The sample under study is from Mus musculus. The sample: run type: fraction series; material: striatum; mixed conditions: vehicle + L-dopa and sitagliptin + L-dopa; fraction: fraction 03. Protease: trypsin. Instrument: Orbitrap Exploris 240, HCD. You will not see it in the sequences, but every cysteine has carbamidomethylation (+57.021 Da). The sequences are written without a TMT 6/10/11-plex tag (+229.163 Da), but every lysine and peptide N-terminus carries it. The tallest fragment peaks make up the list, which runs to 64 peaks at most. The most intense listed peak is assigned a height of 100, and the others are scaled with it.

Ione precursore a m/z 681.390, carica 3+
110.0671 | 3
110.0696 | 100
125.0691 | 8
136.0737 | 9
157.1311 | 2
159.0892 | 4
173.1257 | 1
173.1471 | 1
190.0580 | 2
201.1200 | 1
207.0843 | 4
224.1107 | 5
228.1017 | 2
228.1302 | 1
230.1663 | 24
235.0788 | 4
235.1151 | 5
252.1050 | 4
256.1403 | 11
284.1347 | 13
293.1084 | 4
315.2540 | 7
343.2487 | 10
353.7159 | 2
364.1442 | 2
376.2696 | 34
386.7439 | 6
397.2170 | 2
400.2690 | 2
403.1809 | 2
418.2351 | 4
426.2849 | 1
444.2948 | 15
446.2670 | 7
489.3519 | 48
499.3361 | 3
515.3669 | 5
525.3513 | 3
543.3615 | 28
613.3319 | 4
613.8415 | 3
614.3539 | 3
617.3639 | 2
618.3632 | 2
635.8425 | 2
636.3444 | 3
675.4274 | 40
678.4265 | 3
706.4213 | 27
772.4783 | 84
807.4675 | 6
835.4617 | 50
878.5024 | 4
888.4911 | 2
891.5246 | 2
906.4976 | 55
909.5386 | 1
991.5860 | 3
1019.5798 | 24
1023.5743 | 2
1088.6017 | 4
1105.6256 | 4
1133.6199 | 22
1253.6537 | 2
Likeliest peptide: ITVYEALNHPWLK - 99%
Calculated mass: 2041.1766 Da
Bonds covered: 12 of 12
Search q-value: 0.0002
From protein: Peripheral plasma membrane protein CASK (Cask, O70589)
Species: Mus musculus
Neutral mass: 2041.148 Da
Order taken from the database: none
Matched peaks: {"376.2696": "y1 +K", "489.3519": "y2 +L", "675.4274": "y3 +W", "772.4783": "y4 +P", "386.7439": "y4^2", "909.5386": "y5 +H", "1023.5743": "y6 +N", "343.2487": "b1 +I", "444.2948": "b2 +T", "543.3615": "b3 +V", "706.4213": "b4 +Y", "835.4617": "b5 +E", "906.4976": "b6 +A", "1019.5798": "b7 +L", "1133.6199": "b8 +N", "635.8425": "b9^2 +H", "426.2849": "b2-H2O", "525.3513": "b3-H2O", "888.4911": "b6-H2O", "1253.6537": "b9-NH3", "315.2540": "a1", "515.3669": "a3", "678.4265": "a4", "807.4675": "a5", "878.5024": "a6", "991.5860": "a7", "1105.6256": "a8", "173.1257": "int. TV-CO", "201.1200": "int. TV", "224.1107": "int. NH-CO", "228.1302": "int. LN", "235.1151": "int. HP", "252.1050": "int. NH", "256.1403": "int. PW-CO", "284.1347": "int. PW", "293.1084": "int. YE", "364.1442": "int. YEA", "397.2170": "int. PWL", "110.0696": "H immonium", "136.0737": "Y immonium", "159.0892": "W immonium", "230.1663": "whole tag", "636.3444": "b9^2 iso1"}